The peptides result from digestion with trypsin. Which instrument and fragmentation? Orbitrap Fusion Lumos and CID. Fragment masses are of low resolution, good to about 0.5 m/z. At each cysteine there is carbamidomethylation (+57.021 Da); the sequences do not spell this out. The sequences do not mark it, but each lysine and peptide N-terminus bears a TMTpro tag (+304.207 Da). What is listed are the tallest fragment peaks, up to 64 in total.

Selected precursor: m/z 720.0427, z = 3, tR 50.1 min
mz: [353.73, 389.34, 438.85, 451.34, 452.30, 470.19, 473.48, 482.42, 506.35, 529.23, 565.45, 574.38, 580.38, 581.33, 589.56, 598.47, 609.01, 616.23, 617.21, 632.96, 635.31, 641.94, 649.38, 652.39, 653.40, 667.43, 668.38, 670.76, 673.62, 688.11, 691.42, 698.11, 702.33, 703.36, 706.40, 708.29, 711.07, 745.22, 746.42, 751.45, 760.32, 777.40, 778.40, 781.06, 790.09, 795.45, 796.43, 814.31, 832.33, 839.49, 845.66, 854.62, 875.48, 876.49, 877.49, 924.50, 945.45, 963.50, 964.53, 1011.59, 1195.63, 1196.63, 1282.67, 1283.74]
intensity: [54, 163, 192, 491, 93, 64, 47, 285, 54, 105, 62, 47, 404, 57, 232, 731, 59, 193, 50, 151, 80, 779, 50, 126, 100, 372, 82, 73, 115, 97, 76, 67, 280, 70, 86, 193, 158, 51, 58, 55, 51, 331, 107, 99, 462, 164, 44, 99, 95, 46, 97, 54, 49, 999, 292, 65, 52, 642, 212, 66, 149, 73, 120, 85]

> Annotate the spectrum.
b5++ or y4-H2O++ 389.34
b6++ 438.85
y1 451.34
y1 isotope 452.30
b7++ 482.42
y6++ 506.35
b9-H2O++ 565.45
b9++ 574.38
y2 580.38
y2 isotope 581.33
y8-H2O++ 589.56
y8++ 598.47
b10-H2O++ 609.01
y9-H2O++ 632.96
b3 635.31
y9++ 641.94
y3-H2O 649.38
y3 667.43
y3 isotope 668.38
b11-H2O++ 673.62
y10++ 691.42
b4 706.40
b12++ 746.42
b5-NH3 760.32
b5 777.40
b13-H2O++ 781.06
b13++ 790.09
y4 795.45
y4 isotope 796.43
b14-H2O++ 845.66
b14++ 854.62
b6 876.49
b6 isotope 877.49
y5 924.50
b7-H2O 945.45
b7 963.50
b7 isotope 964.53
y6 1011.59
y8 1195.63
y8 isotope 1196.63
y9 1282.67
y9 isotope 1283.74

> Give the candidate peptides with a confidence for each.
SQDAAVSPSSEQSEK
Conf.: confident, 99%
Next best: none

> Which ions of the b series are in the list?
b3, b4, b5, b6, b7, b9, b12, b13 and b14.

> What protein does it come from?
Zc3hc1 protein (Zc3hc1, B2RYM6), residues 328 to 342 (shared; other genes: 1).

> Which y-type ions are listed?
y1, y2, y3, y4, y5, y6, y8, y9 and y10.